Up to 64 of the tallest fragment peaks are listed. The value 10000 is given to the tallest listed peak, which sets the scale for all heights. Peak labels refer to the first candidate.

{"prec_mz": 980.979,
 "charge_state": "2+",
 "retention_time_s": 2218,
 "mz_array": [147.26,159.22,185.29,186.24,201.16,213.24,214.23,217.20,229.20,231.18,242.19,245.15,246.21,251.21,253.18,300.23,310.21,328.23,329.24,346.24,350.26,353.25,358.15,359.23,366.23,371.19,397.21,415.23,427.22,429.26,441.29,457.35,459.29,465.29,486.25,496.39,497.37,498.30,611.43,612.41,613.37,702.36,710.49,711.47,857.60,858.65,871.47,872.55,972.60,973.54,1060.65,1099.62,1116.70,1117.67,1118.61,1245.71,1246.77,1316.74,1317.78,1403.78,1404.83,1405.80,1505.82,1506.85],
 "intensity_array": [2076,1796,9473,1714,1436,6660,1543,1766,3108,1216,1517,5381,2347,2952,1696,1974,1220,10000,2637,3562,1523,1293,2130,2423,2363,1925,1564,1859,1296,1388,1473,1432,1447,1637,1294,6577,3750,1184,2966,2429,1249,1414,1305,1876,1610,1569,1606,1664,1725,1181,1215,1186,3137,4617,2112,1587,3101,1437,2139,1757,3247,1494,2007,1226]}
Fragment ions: 147.26 -> y1, 246.21 -> y2, 359.23 -> y3, 496.39 -> y4, 611.43 -> y5, 710.49 -> y6, 857.60 -> y7, 972.60 -> y8, 1116.70 -> y10, 1245.71 -> y11, 1316.74 -> y12, 1403.78 -> y13, 702.36 -> y13++, 213.24 -> b2, 328.23 -> b3, 457.35 -> b4, 229.20 -> y2-NH3, 1099.62 -> y10-NH3, 310.21 -> b3-H2O, 185.29 -> a2, 300.23 -> a3, 429.26 -> a4, 973.54 -> y8 M+1
Sequence: VLDETSAEGSDFVDHLVK
Reliability: 0.99
Molecular formula: C85H133N21O32
Monoisotopic mass: 1959.9426 Da
Specificity: one end was not made by the enzyme
Residues the ladder does not order: V1-L2, G9-S10

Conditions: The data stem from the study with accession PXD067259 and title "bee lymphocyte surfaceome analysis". The sample was prepared from Apis mellifera. Recorded for this sample: material: hemocytes; extract: cell-surface tryptic shaving peptides. Protease used: trypsin. Tandem mass spectra were obtained on Orbitrap Exploris 240 by means of HCD fragmentation. Fragment masses are of low resolution, good to about 0.5 m/z.